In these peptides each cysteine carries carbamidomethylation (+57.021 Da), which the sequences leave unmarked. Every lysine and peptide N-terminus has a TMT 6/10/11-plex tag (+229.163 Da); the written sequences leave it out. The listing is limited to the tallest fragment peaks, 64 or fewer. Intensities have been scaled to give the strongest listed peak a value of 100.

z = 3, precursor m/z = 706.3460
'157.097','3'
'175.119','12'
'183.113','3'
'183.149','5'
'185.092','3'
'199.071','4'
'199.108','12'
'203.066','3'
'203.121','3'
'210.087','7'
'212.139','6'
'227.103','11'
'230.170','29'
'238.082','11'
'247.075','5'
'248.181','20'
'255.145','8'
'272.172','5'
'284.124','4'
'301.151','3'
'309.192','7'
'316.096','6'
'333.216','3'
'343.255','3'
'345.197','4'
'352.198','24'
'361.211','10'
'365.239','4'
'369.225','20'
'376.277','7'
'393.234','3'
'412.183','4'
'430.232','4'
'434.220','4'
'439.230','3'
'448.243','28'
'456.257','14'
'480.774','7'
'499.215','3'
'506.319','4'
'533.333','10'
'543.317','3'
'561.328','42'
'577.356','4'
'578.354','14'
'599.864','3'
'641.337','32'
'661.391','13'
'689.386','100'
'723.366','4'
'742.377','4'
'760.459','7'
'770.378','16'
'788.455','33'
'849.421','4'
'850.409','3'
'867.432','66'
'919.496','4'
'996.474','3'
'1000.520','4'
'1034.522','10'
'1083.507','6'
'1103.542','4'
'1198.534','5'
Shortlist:
1) MSLQVMDSEPEGQSPPR - confident, 99%
Modifications: only the fixed ones
Molecular formula: C85[13C]4H146N23[15N]O31S2
Precursor error: +1.4 ppm
Bond coverage: 15 of 16
Taxon: Rattus norvegicus
Order not shown by the fragments: G12-Q13
Explained peaks: y1 175.12, y2 272.17, y3 369.23, y4 456.26, y6 641.34, y7 770.38, y8 867.43, y8²⁺ 434.22, y9 996.47, y10 1083.51, y11 1198.53, b1 361.21, b2 448.24, b3 561.33, b4 689.39, b5 788.46, b6 919.50, b7 1034.52, y2-NH3 255.15, y3-NH3 352.20, y4-NH3 439.23, y8-H2O 849.42, y8-NH3 850.41, b2-H2O 430.23, b3-H2O 543.32, b8-H2O 1103.54, a1 333.22, a3 533.33, a4 661.39, a5 760.46, internal SP-CO 157.10, internal SP 185.09, internal EP-CO 199.11, internal DS 203.07, internal EP 227.10, internal MD 247.08, internal PEG 284.12, internal PEGQ 412.18, internal PEGQS 499.22, tag ion 230.17

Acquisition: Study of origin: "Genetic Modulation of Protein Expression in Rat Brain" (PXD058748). The sample was sourced from Rattus norvegicus. Whole brain lysed in urea, Lys-C and trypsin digestion, 11-plex or 16-plex TMT labelling, offline basic reversed-phase fractionation, acidic LC-MS/MS on Orbitrap Fusion. Recorded for this sample: material: whole brain. enzyme=trypsin. MS2 spectra: HCD, acquired on Orbitrap Fusion.